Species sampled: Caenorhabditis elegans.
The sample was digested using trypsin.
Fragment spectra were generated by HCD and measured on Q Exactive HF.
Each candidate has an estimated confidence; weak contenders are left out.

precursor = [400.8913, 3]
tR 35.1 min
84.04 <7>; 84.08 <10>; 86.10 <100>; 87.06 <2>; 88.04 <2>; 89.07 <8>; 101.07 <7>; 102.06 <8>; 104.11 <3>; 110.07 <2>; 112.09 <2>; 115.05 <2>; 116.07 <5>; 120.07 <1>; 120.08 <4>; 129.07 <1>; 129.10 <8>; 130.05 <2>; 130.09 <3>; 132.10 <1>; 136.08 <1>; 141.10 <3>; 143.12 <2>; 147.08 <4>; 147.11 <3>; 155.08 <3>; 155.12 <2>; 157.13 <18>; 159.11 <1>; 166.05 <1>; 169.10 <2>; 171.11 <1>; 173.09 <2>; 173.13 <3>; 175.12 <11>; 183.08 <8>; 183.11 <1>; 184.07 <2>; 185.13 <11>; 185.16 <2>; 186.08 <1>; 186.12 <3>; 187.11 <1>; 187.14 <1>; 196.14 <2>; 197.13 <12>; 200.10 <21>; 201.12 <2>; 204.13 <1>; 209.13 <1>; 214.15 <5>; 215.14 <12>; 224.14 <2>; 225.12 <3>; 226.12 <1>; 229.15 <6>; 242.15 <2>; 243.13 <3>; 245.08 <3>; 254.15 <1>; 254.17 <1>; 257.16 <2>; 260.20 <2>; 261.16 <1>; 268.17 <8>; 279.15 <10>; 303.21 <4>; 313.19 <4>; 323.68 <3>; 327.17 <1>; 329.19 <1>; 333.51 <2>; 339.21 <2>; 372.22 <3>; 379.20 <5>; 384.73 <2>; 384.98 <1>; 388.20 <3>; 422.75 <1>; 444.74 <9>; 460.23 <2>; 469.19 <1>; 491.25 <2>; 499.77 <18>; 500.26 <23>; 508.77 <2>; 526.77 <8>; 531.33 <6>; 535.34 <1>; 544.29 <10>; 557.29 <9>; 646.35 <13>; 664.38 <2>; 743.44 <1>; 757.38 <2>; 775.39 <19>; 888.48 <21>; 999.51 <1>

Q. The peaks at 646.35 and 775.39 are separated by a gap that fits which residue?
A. A gap of 129.04 fits glutamate (E), residue mass 129.04.

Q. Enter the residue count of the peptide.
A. The peptide has 10 residues.

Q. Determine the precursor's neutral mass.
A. That works out to 1199.652 Da: (m/z − 1.00728) × 3.

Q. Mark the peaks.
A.
| m/z | ion |
|---|---|
| 175.12 | y1 +R |
| 303.21 | y2 +K |
| 531.33 | y4 +EV |
| 646.35 | y5 +D |
| 323.68 | y5^2 |
| 775.39 | y6 +E |
| 388.20 | y6^2 |
| 888.48 | y7 +L |
| 444.74 | y7^2 |
| 508.77 | y8^2 +Q |
| 544.29 | y9^2 +A |
| 185.13 | b2 +IA |
| 313.19 | b3 +Q |
| 257.16 | y4-18^2 |
| 757.38 | y6-18 |
| 379.20 | y6-18^2 |
| 999.51 | y8-17 |
| 499.77 | y8-18^2 |
| 500.26 | y8-17^2 |
| 157.13 | a2 |
| 200.10 | internal AQ |
| 214.15 | internal QL-28 |
| 215.14 | internal LE-28 |
| 225.12 | internal LE-18 |
| 242.15 | internal QL |
| 243.13 | internal LE |
| 245.08 | internal ED |
| 84.04 | imm E-18 |
| 84.08 | imm K-17 |
| 86.10 | imm L/I |
| 88.04 | imm D |
| 101.07 | imm Q |
| 102.06 | imm E |
| 112.09 | imm R-17 |

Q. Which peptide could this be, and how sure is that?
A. IAQLEDEVKR [99%]

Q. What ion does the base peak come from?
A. The ion at m/z 86.10 is imm L/I, corresponding to the immonium ion of leucine or isoleucine.